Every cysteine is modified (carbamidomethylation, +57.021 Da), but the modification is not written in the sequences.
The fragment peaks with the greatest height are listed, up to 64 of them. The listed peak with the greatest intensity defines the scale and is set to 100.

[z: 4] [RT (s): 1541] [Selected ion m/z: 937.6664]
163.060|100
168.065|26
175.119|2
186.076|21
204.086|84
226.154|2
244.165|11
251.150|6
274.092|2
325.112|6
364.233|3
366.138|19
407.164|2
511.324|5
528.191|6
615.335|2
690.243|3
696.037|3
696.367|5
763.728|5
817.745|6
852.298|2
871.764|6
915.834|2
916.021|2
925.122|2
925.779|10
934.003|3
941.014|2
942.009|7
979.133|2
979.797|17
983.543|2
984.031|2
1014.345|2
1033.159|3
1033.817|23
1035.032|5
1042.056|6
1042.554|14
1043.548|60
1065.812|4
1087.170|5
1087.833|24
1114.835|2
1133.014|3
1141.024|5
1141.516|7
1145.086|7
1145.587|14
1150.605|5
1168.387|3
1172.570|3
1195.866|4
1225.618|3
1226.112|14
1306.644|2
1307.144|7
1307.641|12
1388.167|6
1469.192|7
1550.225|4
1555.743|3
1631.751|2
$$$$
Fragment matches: HexNAc oxonium (204.086); Y1 2+ (1043.548); HexNAc-2H2O oxonium (168.065); HexNAc-H2O oxonium (186.076); HexHexNAc oxonium (366.138); Y3 2+ (1226.112); Y2 2+ isotope (1145.587); Y4 2+ isotope (1307.641); y2 (244.165); Y5 3+ (925.779); Y2 2+ (1145.086); Y0 2+ (942.009); Y4 2+ (1307.144); Hex2HexNAc oxonium (528.191); Y5 2+ (1388.167); Y4 3+ (871.764); b2 (251.150); Y3 3+ (817.745); Y2 3+ (763.728); y5 (511.324); Y1 3+ isotope (696.367); Y1 3+ (696.037); b3 (364.233); b5 (615.335); y2-H2O (226.154)
Best candidate: LHINHNN[+1864.6342]LTESVGPLPK
Estimated probability: 90%
Formula: C153H251N27O80
Monoisotopic mass: 3746.6403 Da
Bond coverage: 5 of 16
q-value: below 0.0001
Precursor neutral mass: 3746.636 Da
Residues the ladder does not order: L1-H2, N4-H5, N6-V12, G13-L15, P16-K17

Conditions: Digestion enzyme: trypsin. Frag. method: HCD.